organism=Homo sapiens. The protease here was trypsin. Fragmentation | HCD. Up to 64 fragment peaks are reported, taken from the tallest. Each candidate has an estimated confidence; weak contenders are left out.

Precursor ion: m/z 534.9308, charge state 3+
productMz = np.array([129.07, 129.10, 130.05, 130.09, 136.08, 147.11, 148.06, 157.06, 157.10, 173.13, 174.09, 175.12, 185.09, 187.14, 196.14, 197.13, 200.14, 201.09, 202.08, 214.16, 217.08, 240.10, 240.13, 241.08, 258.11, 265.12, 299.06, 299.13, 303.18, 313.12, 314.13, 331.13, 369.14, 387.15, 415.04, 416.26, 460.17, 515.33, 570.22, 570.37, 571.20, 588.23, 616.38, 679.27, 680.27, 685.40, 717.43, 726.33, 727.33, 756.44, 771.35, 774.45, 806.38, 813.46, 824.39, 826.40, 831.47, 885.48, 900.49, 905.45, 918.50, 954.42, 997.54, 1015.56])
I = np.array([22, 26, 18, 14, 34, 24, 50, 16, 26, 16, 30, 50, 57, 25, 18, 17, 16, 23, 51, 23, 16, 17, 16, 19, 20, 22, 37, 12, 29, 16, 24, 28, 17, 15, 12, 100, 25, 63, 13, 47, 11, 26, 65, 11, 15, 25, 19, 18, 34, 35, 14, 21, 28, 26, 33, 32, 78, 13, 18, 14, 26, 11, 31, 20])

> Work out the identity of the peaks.
175.12 = y1; 303.18 = y2; 416.26 = y3; 515.33 = y4; 616.38 = y5; 717.43 = y6; 774.45 = y7; 831.47 = y8; 918.50 = y9; 1015.56 = y10; 202.08 = b2; 331.13 = b3; 460.17 = b4; 588.23 = b5; 756.44 = y7-H2O; 813.46 = y8-H2O; 900.49 = y9-H2O; 997.54 = y10-H2O; 313.12 = b3-H2O; 570.22 = b5-H2O; 571.20 = b5-NH3; 174.09 = a2; 157.10 = internal-PS-CO; 185.09 = internal-PS; 217.08 = internal-SE; 240.10 = internal-EQ-H2O; 258.11 = internal-EQ; 299.13 = internal-PSGG; 369.14 = internal-EEQ-H2O; 387.15 = internal-EEQ

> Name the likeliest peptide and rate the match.
NSEEQPSGGTTVLQR [99%]

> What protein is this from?
Angiomotin (AMOT, Q4VCS5), residues 3 to 17.

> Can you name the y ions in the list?
y1, y2, y3, y4, y5, y6, y7, y8, y9 and y10.